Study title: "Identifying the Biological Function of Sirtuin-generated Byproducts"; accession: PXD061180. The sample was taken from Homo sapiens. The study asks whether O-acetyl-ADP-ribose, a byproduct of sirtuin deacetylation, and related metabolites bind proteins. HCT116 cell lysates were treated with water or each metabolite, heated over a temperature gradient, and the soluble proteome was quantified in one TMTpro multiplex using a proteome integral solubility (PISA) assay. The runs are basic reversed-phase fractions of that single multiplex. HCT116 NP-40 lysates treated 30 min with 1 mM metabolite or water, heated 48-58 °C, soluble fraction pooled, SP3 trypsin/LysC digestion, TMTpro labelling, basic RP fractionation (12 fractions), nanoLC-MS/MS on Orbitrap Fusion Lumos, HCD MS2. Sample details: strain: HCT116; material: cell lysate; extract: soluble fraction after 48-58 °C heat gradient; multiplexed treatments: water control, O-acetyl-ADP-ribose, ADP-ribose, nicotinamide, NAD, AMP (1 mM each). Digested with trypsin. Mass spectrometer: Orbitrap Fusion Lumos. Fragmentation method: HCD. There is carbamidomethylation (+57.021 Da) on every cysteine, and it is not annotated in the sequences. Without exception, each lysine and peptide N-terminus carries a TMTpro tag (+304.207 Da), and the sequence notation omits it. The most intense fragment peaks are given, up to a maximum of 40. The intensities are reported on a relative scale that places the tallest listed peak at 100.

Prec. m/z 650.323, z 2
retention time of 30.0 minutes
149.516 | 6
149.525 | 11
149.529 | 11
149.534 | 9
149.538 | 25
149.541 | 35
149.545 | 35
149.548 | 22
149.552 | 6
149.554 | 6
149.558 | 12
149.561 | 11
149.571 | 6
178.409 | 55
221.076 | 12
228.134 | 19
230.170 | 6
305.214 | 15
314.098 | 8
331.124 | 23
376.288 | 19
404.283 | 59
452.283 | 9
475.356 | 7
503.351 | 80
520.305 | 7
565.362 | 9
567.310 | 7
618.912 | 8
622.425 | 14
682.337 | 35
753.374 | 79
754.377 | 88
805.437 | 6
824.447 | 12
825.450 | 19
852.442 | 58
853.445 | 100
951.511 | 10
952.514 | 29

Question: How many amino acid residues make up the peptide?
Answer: Its length is 9 residues.

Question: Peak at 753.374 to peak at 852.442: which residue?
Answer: The difference is 99.068, which corresponds to valine (V), residue mass 99.068.

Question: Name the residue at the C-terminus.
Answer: Residue: aspartate (D).

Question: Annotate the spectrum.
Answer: 221.08: y2 +SD | 452.28: b1 +F | 567.31: b2 +D | 682.34: b3 +D | 753.37: b4 +A | 852.44: b5 +V | 951.51: b6 +V | 331.12: y3-H2O | 824.45: a5 | 305.21: tag ion

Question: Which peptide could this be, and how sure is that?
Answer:
* FDDAVVQSD (99%)